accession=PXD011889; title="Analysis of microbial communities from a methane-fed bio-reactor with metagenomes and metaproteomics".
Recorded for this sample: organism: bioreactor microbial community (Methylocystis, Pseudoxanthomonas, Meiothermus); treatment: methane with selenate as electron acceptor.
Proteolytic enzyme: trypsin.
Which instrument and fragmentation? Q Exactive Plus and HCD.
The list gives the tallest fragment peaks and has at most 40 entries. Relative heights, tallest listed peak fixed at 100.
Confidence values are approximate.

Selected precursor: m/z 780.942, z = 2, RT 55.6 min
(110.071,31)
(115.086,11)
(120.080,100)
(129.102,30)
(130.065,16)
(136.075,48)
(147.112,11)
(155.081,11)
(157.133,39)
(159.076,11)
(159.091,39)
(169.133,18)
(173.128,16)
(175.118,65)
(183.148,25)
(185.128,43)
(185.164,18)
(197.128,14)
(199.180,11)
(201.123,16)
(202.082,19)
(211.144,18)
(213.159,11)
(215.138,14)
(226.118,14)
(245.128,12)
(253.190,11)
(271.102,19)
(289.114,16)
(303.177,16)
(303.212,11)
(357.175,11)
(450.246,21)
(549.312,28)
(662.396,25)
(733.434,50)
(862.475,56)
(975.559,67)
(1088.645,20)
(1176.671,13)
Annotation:
y1 175.12
y3 303.18
y4 450.25
y5 549.31
y6 662.40
y7 733.43
y8 862.48
y9 975.56
y10 1088.65
b2 185.13
a2 157.13
int. AS 159.08
int. SL-CO 173.13
int. IV-CO 185.16
int. SL 201.12
int. SN 202.08
int. IV 213.16
int. SNS-H2O 271.10
int. SNS 289.11
imm. F 120.08
Call: LASNSLLEAIVFGAR - 99%
Mods: none
Chemical formula: C70H117N19O21
Theoretical neutral mass: 1559.8671 Da
Intensity explained: 64%
Backbone bonds with an ion: 10 of 14
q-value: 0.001
Source protein: L-aspartate oxidase (EHO51_06215, A0A3G8M3X8)
Location: 371-385
Observed mass: 1559.869 Da